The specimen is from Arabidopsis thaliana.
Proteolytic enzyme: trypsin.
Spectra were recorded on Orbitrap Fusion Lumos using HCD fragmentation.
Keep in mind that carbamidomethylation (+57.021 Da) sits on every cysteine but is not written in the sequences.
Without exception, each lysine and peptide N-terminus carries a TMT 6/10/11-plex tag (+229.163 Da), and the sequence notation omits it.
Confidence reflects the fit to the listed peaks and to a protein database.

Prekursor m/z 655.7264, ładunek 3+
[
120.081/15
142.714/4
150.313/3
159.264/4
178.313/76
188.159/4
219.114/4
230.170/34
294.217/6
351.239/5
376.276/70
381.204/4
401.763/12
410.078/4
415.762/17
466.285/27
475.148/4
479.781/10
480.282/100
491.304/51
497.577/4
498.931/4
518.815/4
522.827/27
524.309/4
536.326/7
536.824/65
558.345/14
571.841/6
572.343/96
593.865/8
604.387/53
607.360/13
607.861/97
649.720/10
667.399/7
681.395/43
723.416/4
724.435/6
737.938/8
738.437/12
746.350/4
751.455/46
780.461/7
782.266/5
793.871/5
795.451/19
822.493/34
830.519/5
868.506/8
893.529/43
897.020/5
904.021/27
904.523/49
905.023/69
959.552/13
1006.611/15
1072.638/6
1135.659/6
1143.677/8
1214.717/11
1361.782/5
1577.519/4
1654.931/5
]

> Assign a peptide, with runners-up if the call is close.
KNEEIAAFLDK
Assignment confidence: confident

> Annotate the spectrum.
y1 (376.276), y2 (491.304), y3 (604.387), y4 (751.455), y5 (822.493), y6 (893.529), y7 (1006.611), y8 (1135.659), b1++ (294.217), b2++ (351.239), b3 (830.519), b3++ (415.762), b4 (959.552), b4++ (480.282), b5 (1072.638), b5++ (536.824), b6 (1143.677), b6++ (572.343), b7 (1214.717), b7++ (607.861), b8 (1361.782), b8++ (681.395), b9++ (737.938), b10++ (795.451), prec-H2O+++ (649.720), internal AF (219.114), F immonium (120.081), whole tag (230.170), b9++ 13C (738.437)

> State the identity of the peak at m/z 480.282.
At m/z 480.282 the ion is b4++, which denotes the first 4 residues (KNEE), charge 2+.